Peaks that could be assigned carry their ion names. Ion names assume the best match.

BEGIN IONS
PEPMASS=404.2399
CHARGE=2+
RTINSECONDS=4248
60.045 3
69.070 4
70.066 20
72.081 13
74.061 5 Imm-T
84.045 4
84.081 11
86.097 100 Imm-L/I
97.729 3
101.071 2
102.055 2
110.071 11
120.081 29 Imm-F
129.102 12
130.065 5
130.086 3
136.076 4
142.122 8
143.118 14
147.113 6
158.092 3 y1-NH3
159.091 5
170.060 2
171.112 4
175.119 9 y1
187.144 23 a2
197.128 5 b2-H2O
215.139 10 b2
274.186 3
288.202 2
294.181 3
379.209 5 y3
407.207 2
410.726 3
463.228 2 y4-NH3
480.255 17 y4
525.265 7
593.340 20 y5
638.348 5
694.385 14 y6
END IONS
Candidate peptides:
1. ITITGFR	99%
Monoisotopic mass: 806.4650 Da
Precursor mass error: +0.3 ppm
Intensity explained: 60%
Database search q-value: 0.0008
Protein match: BOS complex subunit NOMO1 (Nomo1, Q6GQT9)
Residues the ladder does not order: G5-F6

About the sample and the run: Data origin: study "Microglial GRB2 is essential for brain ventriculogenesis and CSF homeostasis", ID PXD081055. The material is from Mus musculus. The sample: material: whole brain; genotype: wild type (Grb2 fl/fl control). Peptides were produced with trypsin as the protease. Peptides were fragmented with HCD and the spectra were recorded on Q Exactive Plus.